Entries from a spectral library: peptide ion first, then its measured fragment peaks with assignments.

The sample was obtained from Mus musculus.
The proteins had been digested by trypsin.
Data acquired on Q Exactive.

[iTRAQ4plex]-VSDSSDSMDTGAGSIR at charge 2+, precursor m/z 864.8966
picco 102.055 int. 33
picco 110.071 int. 31
picco 112.087 int. 56 <imm R-NH3>
picco 126.055 int. 40
picco 129.192 int. 31
picco 136.075 int. 45
picco 138.054 int. 53
picco 143.103 int. 43
picco 145.109 int. 678 <intact tag>
picco 148.009 int. 32
picco 151.657 int. 31
picco 158.092 int. 194 <y1-NH3>
picco 173.128 int. 63 <internal-SI-CO>
picco 175.119 int. 878 <y1>
picco 186.076 int. 38
picco 201.123 int. 81 <internal-SI>
picco 203.066 int. 78 <internal-SD>
picco 216.182 int. 209 <a1>
picco 223.354 int. 35
picco 229.118 int. 55
picco 240.134 int. 45
picco 243.134 int. 69
picco 244.127 int. 38
picco 244.177 int. 235 <b1>
picco 245.075 int. 56
picco 255.109 int. 38
picco 258.193 int. 35
picco 269.124 int. 125
picco 271.176 int. 87 <y2-NH3>
picco 272.087 int. 60
picco 283.176 int. 49
picco 287.134 int. 83 <internal-TGAG>
picco 288.202 int. 86 <y2>
picco 291.215 int. 148
picco 302.097 int. 63
picco 304.161 int. 79
picco 311.172 int. 41
picco 331.210 int. 82 <b2>
picco 334.140 int. 68
picco 340.197 int. 90
picco 348.238 int. 45
picco 358.207 int. 70 <y3-NH3>
picco 359.118 int. 45
picco 374.251 int. 58
picco 386.619 int. 43
picco 387.186 int. 50
picco 397.218 int. 49
picco 400.221 int. 57
picco 415.229 int. 65 <y4-NH3>
picco 417.245 int. 494
picco 424.993 int. 42
picco 431.156 int. 48
picco 431.204 int. 54
picco 432.256 int. 55 <y4>
picco 433.208 int. 44
picco 444.076 int. 42
picco 444.205 int. 41
picco 446.237 int. 532 <b3>
picco 449.166 int. 225
picco 486.266 int. 53 <y5-NH3>
picco 487.261 int. 40
picco 503.295 int. 62 <y5>
picco 505.272 int. 54
picco 532.271 int. 146
picco 534.254 int. 146
picco 543.287 int. 53 <y6-NH3>
picco 550.226 int. 48
picco 560.313 int. 185 <y6>
picco 603.698 int. 45
picco 617.336 int. 103
picco 620.298 int. 45 <b5>
picco 643.352 int. 106 <y7-H2O>
picco 661.362 int. 999 <y7>
picco 735.324 int. 194 <b6>
picco 759.361 int. 87 <y8-NH3>
picco 776.388 int. 96 <y8>
picco 799.425 int. 79
picco 800.424 int. 383
picco 800.510 int. 499
picco 801.439 int. 63
picco 804.349 int. 94 <b7-H2O>
picco 822.360 int. 80 <b7>
picco 845.536 int. 44
picco 847.397 int. 81
picco 848.376 int. 109
picco 879.005 int. 47
picco 907.425 int. 86 <y9>
picco 977.453 int. 50
picco 994.463 int. 615 <y10>
picco 1050.354 int. 52
picco 1068.418 int. 55 <b9>
picco 1109.489 int. 91 <y11>
picco 1196.518 int. 120 <y12>
picco 1239.542 int. 48
picco 1265.537 int. 63 <y13-H2O>
picco 1283.554 int. 257 <y13>
picco 1398.592 int. 63 <y14>
picco 1476.196 int. 47
picco 1485.610 int. 171 <y15>
picco 1584.669 int. 128
Reliability: 99%

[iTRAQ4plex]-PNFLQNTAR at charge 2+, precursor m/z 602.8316
picco 101.071 int. 11 <imm Q>
picco 110.071 int. 52
picco 112.087 int. 14 <imm R-NH3>
picco 120.081 int. 17 <imm F>
picco 136.076 int. 18
picco 145.108 int. 112 <intact tag>
picco 145.114 int. 13
picco 156.077 int. 12
picco 158.092 int. 53 <y1-NH3>
picco 163.118 int. 31
picco 175.119 int. 211 <y1>
picco 212.103 int. 36
picco 216.097 int. 15
picco 218.162 int. 11
picco 225.098 int. 11
picco 228.183 int. 11
picco 229.129 int. 18 <y2-NH3>
picco 230.198 int. 32
picco 246.156 int. 47 <y2>
picco 258.193 int. 50
picco 271.176 int. 28
picco 288.203 int. 114
picco 291.215 int. 84
picco 301.200 int. 16
picco 306.167 int. 35
picco 328.210 int. 17 <a2>
picco 347.206 int. 12 <y3>
picco 356.206 int. 27 <b2>
picco 359.171 int. 44
picco 359.241 int. 14
picco 371.278 int. 19
picco 372.237 int. 14
picco 378.247 int. 35
picco 402.245 int. 12
picco 404.299 int. 18
picco 430.279 int. 11
picco 440.299 int. 16
picco 444.220 int. 17 <y4-NH3>
picco 458.310 int. 10
picco 459.232 int. 22
picco 461.246 int. 22 <y4>
picco 465.279 int. 21
picco 472.257 int. 18
picco 474.267 int. 20
picco 475.279 int. 48 <a3>
picco 485.250 int. 11
picco 489.281 int. 12
picco 501.315 int. 21
picco 503.270 int. 63 <b3>
picco 504.278 int. 171
picco 531.290 int. 11
picco 572.278 int. 14 <y5-NH3>
picco 573.301 int. 19
picco 584.323 int. 13
picco 586.369 int. 11
picco 588.362 int. 17 <a4>
picco 589.306 int. 31 <y5>
picco 593.826 int. 10 <prec-H2O 2+>
picco 594.320 int. 32 <prec-NH3 2+>
picco 597.310 int. 31
picco 600.317 int. 20
picco 611.328 int. 21
picco 616.358 int. 80 <b4>
picco 619.304 int. 44
picco 701.394 int. 21
picco 702.390 int. 45 <y6>
picco 714.360 int. 11
picco 744.417 int. 56 <b5>
picco 747.365 int. 18
picco 834.395 int. 56
picco 849.457 int. 40 <y7>
picco 858.458 int. 32 <b6>
picco 880.415 int. 11
picco 917.478 int. 12
picco 941.495 int. 15 <b7-H2O>
picco 946.476 int. 16 <y8-NH3>
picco 947.478 int. 77
picco 963.501 int. 63 <y8>
picco 974.470 int. 20
picco 1016.528 int. 40
picco 1042.546 int. 29
picco 1043.529 int. 68
picco 1060.554 int. 999
Reliability: 99%

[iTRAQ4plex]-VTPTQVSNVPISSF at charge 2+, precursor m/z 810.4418
picco 101.071 int. 45 <imm Q>
picco 102.055 int. 40
picco 110.071 int. 130
picco 120.081 int. 204 <imm F>
picco 126.055 int. 39
picco 129.066 int. 44
picco 136.076 int. 170
picco 138.055 int. 40
picco 145.108 int. 170 <intact tag>
picco 145.114 int. 58
picco 147.076 int. 135
picco 158.092 int. 38
picco 159.091 int. 54
picco 166.086 int. 277 <y1>
picco 169.097 int. 51
picco 171.113 int. 88
picco 175.071 int. 197
picco 175.119 int. 183
picco 183.149 int. 999
picco 197.129 int. 43
picco 199.108 int. 123
picco 201.124 int. 67
picco 202.083 int. 56
picco 211.144 int. 499
picco 216.184 int. 43 <a1>
picco 230.113 int. 43
picco 230.197 int. 36
picco 238.120 int. 48
picco 244.178 int. 114 <b1>
picco 253.117 int. 192 <y2>
picco 258.193 int. 40
picco 266.150 int. 39
picco 272.172 int. 59
picco 280.166 int. 138 <internal-PIS-H2O>
picco 283.140 int. 50 <internal-VSN-H2O>
picco 291.214 int. 208
picco 298.176 int. 299 <internal-PIS>
picco 301.151 int. 61 <internal-VSN>
picco 304.130 int. 73
picco 309.156 int. 98 <internal-PTQ-H2O>
picco 322.139 int. 61 <y3-H2O>
picco 327.167 int. 102 <internal-PTQ>
picco 327.191 int. 123
picco 336.195 int. 55
picco 340.151 int. 112 <y3>
picco 345.225 int. 284 <b2>
picco 367.198 int. 121
picco 374.157 int. 53
picco 385.209 int. 112 <internal-PISS>
picco 385.730 int. 77
picco 386.254 int. 38
picco 398.239 int. 58
picco 404.299 int. 53
picco 420.241 int. 58
picco 426.235 int. 83 <internal-PTQV>
picco 428.214 int. 79 <internal-TPTQ>
picco 429.246 int. 51
picco 437.204 int. 127
picco 445.221 int. 41
picco 488.261 int. 198
picco 513.268 int. 45 <internal-PTQVS>
picco 515.333 int. 51 <a4>
picco 525.318 int. 133 <b4-H2O>
picco 525.705 int. 36
picco 527.279 int. 37
picco 532.282 int. 40 <y5-H2O>
picco 535.801 int. 43
picco 536.305 int. 45
picco 543.327 int. 149 <b4>
picco 548.519 int. 43
picco 550.287 int. 306 <y5>
picco 559.333 int. 84
picco 560.355 int. 58
picco 587.327 int. 283
picco 609.303 int. 66
picco 627.309 int. 99 <internal-PTQVSN>
picco 627.361 int. 95
picco 643.390 int. 154 <a5>
picco 653.377 int. 91 <b5-H2O>
picco 671.385 int. 687 <b5>
picco 726.382 int. 108
picco 728.353 int. 41
picco 731.355 int. 42
picco 740.336 int. 51
picco 742.461 int. 66 <a6>
picco 755.420 int. 60
picco 770.454 int. 386 <b6>
picco 839.476 int. 160 <b7-H2O>
picco 857.484 int. 180 <b7>
picco 902.493 int. 40
picco 925.519 int. 37
picco 926.509 int. 50
picco 943.537 int. 59 <a8>
picco 953.515 int. 150 <b8-H2O>
picco 971.528 int. 488 <b8>
picco 1069.599 int. 38
picco 1070.593 int. 216 <b9>
picco 1246.646 int. 54
picco 1474.745 int. 50
picco 1475.750 int. 56
Reliability: 99%

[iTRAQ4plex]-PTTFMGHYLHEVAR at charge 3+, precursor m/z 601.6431
picco 110.071 int. 999 <imm H>
picco 112.087 int. 49 <imm R-NH3>
picco 120.081 int. 144 <imm F>
picco 136.076 int. 320 <imm Y>
picco 144.106 int. 82
picco 145.109 int. 519 <intact tag>
picco 158.092 int. 131 <y1-NH3>
picco 159.092 int. 77
picco 163.118 int. 57
picco 167.093 int. 96
picco 175.119 int. 566 <y1>
picco 181.097 int. 63
picco 188.151 int. 196
picco 207.138 int. 158
picco 216.146 int. 318
picco 229.130 int. 64 <y2-NH3>
picco 230.198 int. 107
picco 246.156 int. 90 <y2>
picco 251.150 int. 60
picco 258.193 int. 217
picco 260.136 int. 58
picco 267.109 int. 125
picco 278.175 int. 125
picco 282.145 int. 74
picco 291.215 int. 338
picco 301.128 int. 56
picco 301.236 int. 64
picco 302.146 int. 69
picco 306.166 int. 174 <y5 2+>
picco 319.173 int. 176
picco 329.230 int. 530
picco 341.131 int. 51
picco 343.209 int. 57 <b2>
picco 345.224 int. 196 <y3>
picco 348.166 int. 65 <internal-HEV-H2O>
picco 357.261 int. 73
picco 359.226 int. 72
picco 366.176 int. 63 <internal-HEV>
picco 380.192 int. 75 <internal-LHE>
picco 388.268 int. 81
picco 404.299 int. 86
picco 414.213 int. 57 <internal-HYL>
picco 414.319 int. 94
picco 421.255 int. 67
picco 426.247 int. 81 <b3-H2O>
picco 442.315 int. 401
picco 444.260 int. 85 <b3>
picco 444.729 int. 246
picco 448.216 int. 55
picco 454.278 int. 93
picco 458.727 int. 320 <b7 2+>
picco 474.266 int. 271 <y4>
picco 478.242 int. 170
picco 488.248 int. 69
picco 488.285 int. 133
picco 505.237 int. 106
picco 526.260 int. 49
picco 540.259 int. 77 <b8 2+>
picco 540.330 int. 59
picco 541.383 int. 226
picco 543.342 int. 68
picco 547.298 int. 60
picco 549.263 int. 159
picco 551.337 int. 51
picco 562.332 int. 315
picco 568.324 int. 106
picco 577.309 int. 192
picco 579.299 int. 61
picco 583.302 int. 53
picco 590.270 int. 49
picco 591.327 int. 287 <b4>
picco 594.300 int. 77 <y5-NH3>
picco 611.326 int. 620 <y5>
picco 636.277 int. 175
picco 662.347 int. 461
picco 699.363 int. 48
picco 722.367 int. 241 <b5>
picco 724.410 int. 560 <y6>
picco 737.339 int. 76
picco 740.374 int. 124
picco 761.417 int. 703
picco 779.388 int. 840 <b6>
picco 783.346 int. 236
picco 811.411 int. 104
picco 833.383 int. 72
picco 870.380 int. 56
picco 874.500 int. 443
picco 887.473 int. 448 <y7>
picco 900.403 int. 144
picco 916.441 int. 90 <b7>
picco 946.408 int. 579
picco 960.529 int. 72
picco 983.480 int. 49
picco 987.583 int. 424
picco 1013.488 int. 102
picco 1024.540 int. 67 <y8>
picco 1058.620 int. 697
picco 1059.493 int. 517
picco 1081.552 int. 165 <y9>
picco 1212.592 int. 91 <y10>
Reliability: 99%

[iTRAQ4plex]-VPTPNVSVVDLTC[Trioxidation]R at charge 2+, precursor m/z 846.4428
picco 110.071 int. 79
picco 120.081 int. 57
picco 136.075 int. 74
picco 145.108 int. 213 <intact tag>
picco 145.114 int. 33
picco 156.077 int. 19
picco 158.092 int. 43 <y1-NH3>
picco 159.092 int. 39
picco 163.120 int. 14
picco 171.113 int. 41 <internal-PT-CO>
picco 175.119 int. 999 <y1>
picco 181.097 int. 21 <internal-PT-H2O>
picco 183.113 int. 19
picco 184.108 int. 16 <internal-PN-CO>
picco 185.092 int. 15
picco 199.107 int. 35 <internal-PT>
picco 201.123 int. 18
picco 202.130 int. 14
picco 212.103 int. 122 <internal-PN>
picco 213.087 int. 26
picco 216.097 int. 15
picco 216.182 int. 79 <a1>
picco 228.133 int. 15
picco 244.140 int. 36
picco 244.177 int. 130 <b1>
picco 246.156 int. 37
picco 258.193 int. 30
picco 259.153 int. 19
picco 266.150 int. 16
picco 268.166 int. 15
picco 269.127 int. 18
picco 278.175 int. 14
picco 283.176 int. 38
picco 288.203 int. 21
picco 291.215 int. 105
picco 311.171 int. 105 <internal-PNV>
picco 316.128 int. 26
picco 322.187 int. 19
picco 326.112 int. 439 <y2>
picco 327.176 int. 20
picco 332.159 int. 37
picco 336.098 int. 17
picco 345.186 int. 53
picco 348.235 int. 14
picco 357.093 int. 13
picco 380.193 int. 66
picco 398.203 int. 32 <internal-PNVS>
picco 398.252 int. 24
picco 409.150 int. 23 <y3-H2O>
picco 410.203 int. 52 <internal-PTPN>
picco 417.220 int. 24
picco 424.267 int. 74 <b3-H2O>
picco 427.160 int. 310 <y3>
picco 437.145 int. 34
picco 442.278 int. 124 <b3>
picco 454.278 int. 31
picco 458.271 int. 27
picco 472.288 int. 19
picco 479.259 int. 26
picco 481.276 int. 29
picco 491.262 int. 15
picco 497.271 int. 24 <internal-PNVSV>
picco 509.271 int. 45 <internal-PTPNV>
picco 522.232 int. 29 <y4-H2O>
picco 530.306 int. 29
picco 540.244 int. 138 <y4>
picco 550.229 int. 30
picco 572.295 int. 15
picco 573.298 int. 25
picco 578.292 int. 26
picco 586.332 int. 24
picco 596.344 int. 18
picco 615.394 int. 15
picco 620.236 int. 23
picco 637.259 int. 51 <y5-H2O>
picco 653.375 int. 54 <b5>
picco 655.271 int. 170 <y5>
picco 672.365 int. 37
picco 677.360 int. 22
picco 695.369 int. 18
picco 711.365 int. 25
picco 724.445 int. 14 <a6>
picco 742.460 int. 18
picco 752.434 int. 15 <b6>
picco 754.342 int. 79 <y6>
picco 771.132 int. 14
picco 815.401 int. 17
picco 821.462 int. 31 <b7-H2O>
picco 824.450 int. 15
picco 839.470 int. 30 <b7>
picco 853.401 int. 19 <y7>
picco 899.694 int. 14
picco 920.525 int. 30 <b8-H2O>
picco 940.441 int. 28 <y8>
picco 1037.606 int. 14 <b9>
picco 1133.534 int. 21
picco 1152.630 int. 24 <b10>
picco 1197.006 int. 14
picco 1250.601 int. 20 <y11>
picco 1546.733 int. 17
Reliability: 90%